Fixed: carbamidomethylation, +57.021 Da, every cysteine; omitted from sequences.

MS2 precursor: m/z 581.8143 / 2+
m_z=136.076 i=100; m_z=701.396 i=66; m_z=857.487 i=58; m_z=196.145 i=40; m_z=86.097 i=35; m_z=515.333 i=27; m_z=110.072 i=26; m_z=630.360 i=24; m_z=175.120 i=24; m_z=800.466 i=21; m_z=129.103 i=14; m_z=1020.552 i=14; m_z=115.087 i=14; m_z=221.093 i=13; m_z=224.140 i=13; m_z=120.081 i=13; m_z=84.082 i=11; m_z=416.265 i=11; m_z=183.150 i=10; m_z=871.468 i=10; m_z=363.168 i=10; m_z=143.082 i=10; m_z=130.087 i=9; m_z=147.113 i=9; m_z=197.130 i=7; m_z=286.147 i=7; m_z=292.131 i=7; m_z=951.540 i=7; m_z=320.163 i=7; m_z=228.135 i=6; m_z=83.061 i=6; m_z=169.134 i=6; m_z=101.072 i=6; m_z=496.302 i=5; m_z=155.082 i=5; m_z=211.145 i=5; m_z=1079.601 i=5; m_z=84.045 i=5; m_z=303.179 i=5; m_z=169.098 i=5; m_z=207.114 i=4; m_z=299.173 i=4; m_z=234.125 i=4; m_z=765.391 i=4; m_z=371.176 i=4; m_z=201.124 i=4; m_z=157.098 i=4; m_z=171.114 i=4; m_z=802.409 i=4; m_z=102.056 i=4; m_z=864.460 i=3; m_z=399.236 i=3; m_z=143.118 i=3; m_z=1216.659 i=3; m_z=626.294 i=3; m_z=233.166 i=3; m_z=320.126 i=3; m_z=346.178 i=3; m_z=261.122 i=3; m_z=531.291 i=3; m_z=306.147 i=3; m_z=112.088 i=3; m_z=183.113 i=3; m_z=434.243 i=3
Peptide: AAYGVADVLQR
Chance of being right: 99%
PTMs: none
Precursor mass error: -0.2 ppm
Explained intensity: 65%
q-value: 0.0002
Organism: Streptomyces rimosus
Precursor neutral mass: 1161.614 Da
Fragment assignments: 175.120 y1 +R, 303.179 y2 +Q, 416.265 y3 +L, 515.333 y4 +V, 630.360 y5 +D, 701.396 y6 +A, 800.466 y7 +V, 857.487 y8 +G, 1020.552 y9 +Y, 143.082 b2 +AA, 306.147 b3 +Y, 363.168 b4 +G, 399.236 y3-NH3, 115.087 a2, 129.103 int. GV-CO, 143.118 int. VA-CO, 157.098 int. GV, 171.114 int. VA, 221.093 int. YG, 228.135 int. GVA, 292.131 int. AYG, 320.163 int. YGV, 84.045 imm(Q-NH3), 86.097 imm(L/I), 101.072 imm(Q), 112.088 imm(R-NH3), 136.076 imm(Y)

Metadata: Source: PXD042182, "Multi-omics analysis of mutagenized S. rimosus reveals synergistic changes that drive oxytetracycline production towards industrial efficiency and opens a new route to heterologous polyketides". The specimen is from Streptomyces rimosus subsp. rimosus. Recorded for this sample: material: cells. Proteins were cut into peptides with trypsin. Tandem mass spectra were obtained on Q Exactive HF. These are deconvoluted peaks, so an ion of higher charge, the precursor included, can appear at its 1+ m/z.